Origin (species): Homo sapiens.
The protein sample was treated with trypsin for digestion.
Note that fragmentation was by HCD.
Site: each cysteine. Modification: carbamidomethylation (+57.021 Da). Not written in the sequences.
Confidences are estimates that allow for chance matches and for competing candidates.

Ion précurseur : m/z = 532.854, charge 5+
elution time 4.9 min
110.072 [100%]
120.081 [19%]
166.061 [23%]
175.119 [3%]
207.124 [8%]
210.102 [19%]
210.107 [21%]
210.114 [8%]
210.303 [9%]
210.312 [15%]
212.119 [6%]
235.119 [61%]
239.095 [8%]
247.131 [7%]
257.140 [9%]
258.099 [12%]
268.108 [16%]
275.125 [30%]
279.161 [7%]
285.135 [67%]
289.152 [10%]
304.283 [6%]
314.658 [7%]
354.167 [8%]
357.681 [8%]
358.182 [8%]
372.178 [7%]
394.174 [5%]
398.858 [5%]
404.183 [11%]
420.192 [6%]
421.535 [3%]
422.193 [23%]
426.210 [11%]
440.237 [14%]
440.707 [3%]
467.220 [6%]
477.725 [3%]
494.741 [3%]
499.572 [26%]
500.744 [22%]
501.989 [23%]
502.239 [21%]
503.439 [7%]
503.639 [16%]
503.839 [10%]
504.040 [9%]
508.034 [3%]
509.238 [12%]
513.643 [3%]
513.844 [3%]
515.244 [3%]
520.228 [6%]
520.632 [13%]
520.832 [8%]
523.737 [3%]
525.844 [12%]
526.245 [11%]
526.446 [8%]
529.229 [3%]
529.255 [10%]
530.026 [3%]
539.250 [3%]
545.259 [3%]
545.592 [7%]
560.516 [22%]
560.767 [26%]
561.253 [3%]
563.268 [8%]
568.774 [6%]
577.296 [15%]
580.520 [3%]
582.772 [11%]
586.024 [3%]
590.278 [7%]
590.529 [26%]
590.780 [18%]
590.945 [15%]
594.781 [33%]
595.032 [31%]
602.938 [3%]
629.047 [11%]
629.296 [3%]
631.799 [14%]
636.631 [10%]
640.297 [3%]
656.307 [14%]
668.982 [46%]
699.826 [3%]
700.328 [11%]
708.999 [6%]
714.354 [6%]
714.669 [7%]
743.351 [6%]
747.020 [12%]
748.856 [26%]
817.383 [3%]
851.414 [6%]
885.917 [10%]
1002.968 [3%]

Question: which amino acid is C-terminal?
R, arginine.

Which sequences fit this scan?
FHHPHPHHHPHHHHHHHHQR
ID confidence: 0.99

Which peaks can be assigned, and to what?
175.119  y1+ +R
440.237  y3+ +HQ
577.296  y4+ +H
289.152  y4++
714.354  y5+ +H
357.681  y5++
851.414  y6+ +H
426.210  y6++
494.741  y7++ +H
563.268  y8++ +H
631.799  y9++ +H
421.535  y9+++
700.328  y10++ +H
467.220  y10+++
748.856  y11++ +P
499.572  y11+++
817.383  y12++ +H
545.259  y12+++
885.917  y13++ +H
590.945  y13+++
636.631  y14+++ +H
1002.968  y15++ +P
668.982  y15+++
714.669  y16+++ +H
747.020  y17+++ +P
503.439  y19^5 +HH
285.135  b2+ +FH
422.193  b3+ +H
656.307  b5+ +PH
582.772  b9++
699.826  b11++ +PH
404.183  b3-H2O+
257.140  a2+
529.255  parent-H2O^5
207.124  int(HP-CO)
235.119  int(HP)
247.131  int(HH-CO)
275.125  int(HH)
372.178  int(HHP)
509.238  int(HHPH)
743.351  int(PHPHHH)
110.072  imm H
120.081  imm F
503.639  y19^5 isotope
503.839  y19^5 2nd isotope
504.040  y19^5 3rd isotope